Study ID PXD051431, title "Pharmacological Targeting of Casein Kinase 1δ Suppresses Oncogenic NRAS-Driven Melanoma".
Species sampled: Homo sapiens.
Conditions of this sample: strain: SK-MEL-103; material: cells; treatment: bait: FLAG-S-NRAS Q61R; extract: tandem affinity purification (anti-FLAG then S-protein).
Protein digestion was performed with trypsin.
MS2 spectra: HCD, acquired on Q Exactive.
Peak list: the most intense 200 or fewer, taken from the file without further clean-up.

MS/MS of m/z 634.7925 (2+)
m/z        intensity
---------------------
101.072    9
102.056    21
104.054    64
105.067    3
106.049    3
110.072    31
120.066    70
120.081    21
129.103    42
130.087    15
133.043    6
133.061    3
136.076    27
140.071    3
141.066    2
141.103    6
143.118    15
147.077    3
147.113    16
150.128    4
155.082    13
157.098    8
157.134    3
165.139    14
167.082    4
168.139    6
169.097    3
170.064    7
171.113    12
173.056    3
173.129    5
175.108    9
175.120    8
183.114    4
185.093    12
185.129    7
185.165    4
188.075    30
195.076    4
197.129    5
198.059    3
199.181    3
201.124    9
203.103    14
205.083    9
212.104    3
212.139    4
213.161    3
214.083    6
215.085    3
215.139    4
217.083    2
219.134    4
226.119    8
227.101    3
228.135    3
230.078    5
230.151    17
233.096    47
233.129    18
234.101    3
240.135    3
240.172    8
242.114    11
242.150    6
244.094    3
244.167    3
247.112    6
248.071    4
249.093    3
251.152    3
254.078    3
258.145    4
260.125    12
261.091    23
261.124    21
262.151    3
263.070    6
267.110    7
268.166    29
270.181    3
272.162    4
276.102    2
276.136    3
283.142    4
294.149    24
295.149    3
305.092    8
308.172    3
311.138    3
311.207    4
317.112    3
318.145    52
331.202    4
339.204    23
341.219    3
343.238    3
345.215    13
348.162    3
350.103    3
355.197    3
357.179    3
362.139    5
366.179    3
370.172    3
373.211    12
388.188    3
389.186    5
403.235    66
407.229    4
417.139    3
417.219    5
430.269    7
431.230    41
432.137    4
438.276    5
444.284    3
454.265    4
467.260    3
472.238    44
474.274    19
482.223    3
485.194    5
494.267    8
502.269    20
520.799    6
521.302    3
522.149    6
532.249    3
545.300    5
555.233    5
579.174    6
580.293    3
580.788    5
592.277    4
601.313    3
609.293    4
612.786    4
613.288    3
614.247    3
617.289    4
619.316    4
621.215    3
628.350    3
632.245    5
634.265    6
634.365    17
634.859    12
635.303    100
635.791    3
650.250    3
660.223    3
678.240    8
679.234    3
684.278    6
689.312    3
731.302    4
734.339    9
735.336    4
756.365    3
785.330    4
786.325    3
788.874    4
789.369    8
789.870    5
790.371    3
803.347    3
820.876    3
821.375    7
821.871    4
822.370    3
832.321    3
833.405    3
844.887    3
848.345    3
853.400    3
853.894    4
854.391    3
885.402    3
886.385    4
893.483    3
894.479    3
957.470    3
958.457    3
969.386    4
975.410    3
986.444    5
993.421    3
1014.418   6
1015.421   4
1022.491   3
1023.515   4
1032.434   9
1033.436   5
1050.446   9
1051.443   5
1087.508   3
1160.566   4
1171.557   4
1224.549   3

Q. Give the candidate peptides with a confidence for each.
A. TTGIVM[+15.9949]DSGDGVT
Conf.: 99%

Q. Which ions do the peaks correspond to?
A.
102.056 → y1-H2O
104.054 → M immonium
120.066 → y1
175.108 → a2
185.093 → b2-H2O
201.124 → y2-H2O
203.103 → b2
219.134 → y2
230.078 → int GDG
242.114 → b3-H2O
258.145 → y3-H2O
260.125 → b3
270.181 → int GIV
272.162 → int TGI
317.112 → int SGDG
345.215 → a4
350.103 → int M[+15.9949]DS
355.197 → b4-H2O
362.139 → int VM[+15.9949]D
373.211 → b4
417.219 → int GIVM[+15.9949]
454.265 → b5-H2O
619.316 → b6
734.339 → b7
735.336 → b7 iso1
821.375 → b8
975.410 → b10-H2O
986.444 → b11-CH4SO
993.421 → b10
1032.434 → b11-H2O
1033.436 → b11-H2O iso1
1050.446 → b11
1051.443 → b11 iso1

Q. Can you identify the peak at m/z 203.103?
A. Peak m/z 203.103 -> b2: the first 2 residues (TT), charge 1+.